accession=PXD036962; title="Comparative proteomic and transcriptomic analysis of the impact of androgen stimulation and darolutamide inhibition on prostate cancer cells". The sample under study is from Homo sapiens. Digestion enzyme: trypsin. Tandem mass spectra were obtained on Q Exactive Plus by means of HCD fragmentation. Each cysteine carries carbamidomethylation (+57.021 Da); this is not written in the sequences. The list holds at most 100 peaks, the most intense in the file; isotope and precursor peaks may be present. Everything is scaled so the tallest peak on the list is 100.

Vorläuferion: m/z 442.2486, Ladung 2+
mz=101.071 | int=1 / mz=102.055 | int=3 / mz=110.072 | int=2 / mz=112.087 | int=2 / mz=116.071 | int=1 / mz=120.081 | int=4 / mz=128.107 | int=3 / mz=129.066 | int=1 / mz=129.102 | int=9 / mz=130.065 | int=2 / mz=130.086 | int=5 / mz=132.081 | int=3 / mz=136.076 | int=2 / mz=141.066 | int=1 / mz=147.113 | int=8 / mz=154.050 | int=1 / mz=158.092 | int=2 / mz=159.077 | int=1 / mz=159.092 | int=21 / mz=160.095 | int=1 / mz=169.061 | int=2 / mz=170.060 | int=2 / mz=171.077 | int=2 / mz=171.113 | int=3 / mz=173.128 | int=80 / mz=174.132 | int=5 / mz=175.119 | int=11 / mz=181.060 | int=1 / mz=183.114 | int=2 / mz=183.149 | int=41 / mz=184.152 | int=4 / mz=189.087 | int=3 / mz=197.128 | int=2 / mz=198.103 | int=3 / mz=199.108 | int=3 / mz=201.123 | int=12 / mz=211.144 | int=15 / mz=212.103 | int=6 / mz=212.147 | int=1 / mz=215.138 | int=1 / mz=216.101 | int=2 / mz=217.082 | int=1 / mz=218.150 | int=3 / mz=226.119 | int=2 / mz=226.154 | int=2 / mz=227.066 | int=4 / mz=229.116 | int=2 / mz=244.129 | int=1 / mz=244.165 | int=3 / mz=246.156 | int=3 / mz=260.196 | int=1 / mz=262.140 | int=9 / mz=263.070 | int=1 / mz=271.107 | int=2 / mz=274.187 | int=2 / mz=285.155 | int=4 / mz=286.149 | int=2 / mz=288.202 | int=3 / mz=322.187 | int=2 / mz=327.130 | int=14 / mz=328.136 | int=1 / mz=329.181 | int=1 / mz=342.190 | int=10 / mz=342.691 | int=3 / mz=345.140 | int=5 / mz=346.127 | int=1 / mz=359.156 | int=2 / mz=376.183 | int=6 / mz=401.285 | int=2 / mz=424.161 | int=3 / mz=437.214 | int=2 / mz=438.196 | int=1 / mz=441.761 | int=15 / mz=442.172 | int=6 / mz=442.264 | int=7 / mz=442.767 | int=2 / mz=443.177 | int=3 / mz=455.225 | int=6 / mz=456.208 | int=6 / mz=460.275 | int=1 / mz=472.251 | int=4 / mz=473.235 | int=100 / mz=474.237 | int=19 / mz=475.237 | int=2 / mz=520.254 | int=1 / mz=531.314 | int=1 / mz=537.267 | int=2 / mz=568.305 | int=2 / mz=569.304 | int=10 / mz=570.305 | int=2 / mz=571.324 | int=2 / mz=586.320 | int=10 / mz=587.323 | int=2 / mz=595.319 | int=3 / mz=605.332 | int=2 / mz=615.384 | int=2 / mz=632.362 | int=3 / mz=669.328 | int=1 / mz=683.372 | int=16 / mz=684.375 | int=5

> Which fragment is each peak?
147.113 -> y1 +K, 262.140 -> y2 +D, 376.183 -> y3 +N, 473.235 -> y4 +P, 586.320 -> y5 +L, 683.372 -> y6 +P, 342.190 -> y6^2, 201.123 -> b2 +SL, 129.102 -> y1-18, 130.086 -> y1-17, 244.129 -> y2-18, 359.156 -> y3-17, 455.225 -> y4-18, 456.208 -> y4-17, 568.305 -> y5-18, 183.114 -> b2-18, 605.332 -> b6-17, 173.128 -> a2, 183.149 -> internal LP-28, 211.144 -> internal LP, 212.103 -> internal PN, 327.130 -> internal PND, 537.267 -> internal PLPND, 174.132 -> a2 M+1, 184.152 -> internal LP-28 M+1, 212.147 -> internal LP M+1, 328.136 -> internal PND M+1, 342.691 -> y6^2 M+1, 474.237 -> y4 M+1, 475.237 -> y4 M+2, 587.323 -> y5 M+1, 684.375 -> y6 M+1

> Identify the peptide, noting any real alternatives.
1. SLPLPNDK | 0.99